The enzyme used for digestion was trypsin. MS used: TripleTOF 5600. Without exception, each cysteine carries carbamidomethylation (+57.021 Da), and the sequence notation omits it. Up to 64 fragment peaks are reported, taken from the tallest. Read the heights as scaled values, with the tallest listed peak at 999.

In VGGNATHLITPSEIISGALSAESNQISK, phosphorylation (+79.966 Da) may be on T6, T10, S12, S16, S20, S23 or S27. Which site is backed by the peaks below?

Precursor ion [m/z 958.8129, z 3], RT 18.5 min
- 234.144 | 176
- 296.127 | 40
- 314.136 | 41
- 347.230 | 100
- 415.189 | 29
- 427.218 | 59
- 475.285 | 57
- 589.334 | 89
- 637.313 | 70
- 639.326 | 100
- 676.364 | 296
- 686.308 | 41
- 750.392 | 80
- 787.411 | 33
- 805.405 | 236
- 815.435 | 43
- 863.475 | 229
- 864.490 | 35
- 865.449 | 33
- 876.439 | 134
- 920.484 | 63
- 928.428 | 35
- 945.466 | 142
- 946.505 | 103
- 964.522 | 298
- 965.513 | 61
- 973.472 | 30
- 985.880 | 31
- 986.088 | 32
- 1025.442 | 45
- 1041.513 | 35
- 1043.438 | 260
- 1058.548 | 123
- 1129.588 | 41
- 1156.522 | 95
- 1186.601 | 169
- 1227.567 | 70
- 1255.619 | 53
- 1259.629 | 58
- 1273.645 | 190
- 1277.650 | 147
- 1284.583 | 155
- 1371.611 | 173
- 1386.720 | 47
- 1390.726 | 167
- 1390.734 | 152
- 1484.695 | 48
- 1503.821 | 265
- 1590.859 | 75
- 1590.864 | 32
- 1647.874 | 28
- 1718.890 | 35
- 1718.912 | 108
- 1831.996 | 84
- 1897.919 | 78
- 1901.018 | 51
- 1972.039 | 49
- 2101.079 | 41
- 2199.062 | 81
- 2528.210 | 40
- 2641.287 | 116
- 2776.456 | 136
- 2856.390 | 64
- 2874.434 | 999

The evidence from y6+ at 676.364, y7+ at 805.405 and y8+ at 876.439 fits S20 and not S23. It is S20, and not S16, that fits y9+ at 1043.438, y12+ at 1284.583 and b18+ at 1718.912. The signal assigned to y2+ at 234.144, y6+ at 676.364 and y7+ at 805.405 is compatible with S20 and not with S27. So it is S20: VGGNATHLITPSEIISGALS[+79.9663]AESNQISK.

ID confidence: 0.99
Identified fragments: y2+ = 234.14, internal PSE-H2O = 296.13, internal PSE = 314.14, y3+ = 347.23, internal PSEI = 427.22, y4+ = 475.29, y5+ = 589.33, b7+ = 637.31, b13++ = 639.33, y6+ = 676.36, y13++ = 686.31, b8+ = 750.39, b16-NH3++ = 787.41, y7+ = 805.41, b17-H2O++ = 815.44, b9+ = 863.48, y8+ = 876.44, y9-H3PO4+ = 945.47, b10-H2O+ = 946.51, b10+ = 964.52, y9-H2O+ = 1025.44, y9+ = 1043.44, y10-H3PO4+ = 1058.55, y11-H3PO4+ = 1129.59, y10+ = 1156.52, y12-H3PO4+ = 1186.60, y11+ = 1227.57, b25-H2O++ = 1255.62, b13-H2O+ = 1259.63, y13-H3PO4+ = 1273.65, b13+ = 1277.65, y12+ = 1284.58, y13+ = 1371.61, y14-H3PO4+ = 1386.72, b14+ = 1390.73, y14+ = 1484.70, b15+ = 1503.82, b16+ = 1590.86, b17+ = 1647.87, b18+ = 1718.91, b19+ = 1832.00, b20-H3PO4+ = 1901.02, b21-H3PO4+ = 1972.04, b22-H3PO4+ = 2101.08, b22+ = 2199.06, b25+ = 2528.21, b26+ = 2641.29, precursor+ = 2874.43